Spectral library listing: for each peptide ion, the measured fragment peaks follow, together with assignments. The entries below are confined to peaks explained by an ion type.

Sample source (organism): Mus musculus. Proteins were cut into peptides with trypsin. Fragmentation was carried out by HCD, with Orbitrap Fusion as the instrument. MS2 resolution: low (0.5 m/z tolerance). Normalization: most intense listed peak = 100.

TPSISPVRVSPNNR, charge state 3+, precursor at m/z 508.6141
157.09 6 y1-H2O
171.02 10 a2
175.11 4 y1
199.08 10 b2
268.14 4 b3-H2O
286.28 3 b3
385.26 3 y3-H2O
421.70 4 y7²⁺
475.23 38 y13³⁺
519.97 20 y9²⁺
563.47 50 y10²⁺
620.07 37 y11²⁺
654.40 13 y12-H2O²⁺ or a7
663.56 100 y12²⁺
712.03 22 y13²⁺
1108.65 3 y10-NH3
ID confidence: confident